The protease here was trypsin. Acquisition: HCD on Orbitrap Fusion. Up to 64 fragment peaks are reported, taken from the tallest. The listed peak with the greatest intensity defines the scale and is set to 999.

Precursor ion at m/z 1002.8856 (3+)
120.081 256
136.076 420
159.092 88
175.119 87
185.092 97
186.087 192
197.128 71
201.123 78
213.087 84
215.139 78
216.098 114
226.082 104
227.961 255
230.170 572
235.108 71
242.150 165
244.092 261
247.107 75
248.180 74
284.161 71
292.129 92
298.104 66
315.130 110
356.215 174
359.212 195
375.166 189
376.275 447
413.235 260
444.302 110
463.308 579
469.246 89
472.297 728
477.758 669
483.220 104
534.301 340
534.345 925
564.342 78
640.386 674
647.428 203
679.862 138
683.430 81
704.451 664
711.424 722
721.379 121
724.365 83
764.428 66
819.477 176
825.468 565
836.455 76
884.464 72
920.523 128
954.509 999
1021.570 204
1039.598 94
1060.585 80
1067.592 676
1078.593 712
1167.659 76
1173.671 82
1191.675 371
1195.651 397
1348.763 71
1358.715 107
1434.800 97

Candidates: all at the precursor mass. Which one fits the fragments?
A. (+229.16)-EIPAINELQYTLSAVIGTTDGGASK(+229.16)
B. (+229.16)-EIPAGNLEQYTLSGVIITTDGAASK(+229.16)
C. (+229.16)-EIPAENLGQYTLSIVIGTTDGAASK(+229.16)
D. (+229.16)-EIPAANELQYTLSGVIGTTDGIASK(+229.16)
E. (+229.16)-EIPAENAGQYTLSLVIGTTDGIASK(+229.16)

Option D.

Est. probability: 99%
Peak annotations: 136.08: immonium Y | 186.09: internal AN | 197.13: internal TL-H2O | 201.12: internal LS | 215.14: internal TL | 216.10: internal NE-CO | 226.08: internal NE-H2O | 230.17: intact tag | 242.15: internal LQ | 244.09: internal NE | 292.13: internal QY | 315.13: internal ANE | 359.21: b(1)+ | 376.28: y(1)+ | 444.30: a(2)+ | 463.31: y(2)+ | 472.30: b(2)+ | 483.22: internal PAANE | 534.35: y(3)+ | 640.39: b(4)+ | 647.43: y(4)+ | 683.43: a(5)+ | 704.45: y(5)+ | 711.42: b(5)+ | 819.48: y(6)+ | 825.47: b(6)+ | 920.52: y(7)+ | 954.51: b(7)+ | 1021.57: y(8)+ | 1039.60: a(8)+ | 1060.59: y(9)-H2O+ | 1067.59: b(8)+ | 1078.59: y(9)+ | 1167.66: a(9)+ | 1173.67: y(10)-H2O+ | 1191.68: y(10)+ | 1195.65: b(9)+ | 1358.72: b(10)+ | 1434.80: y(13)+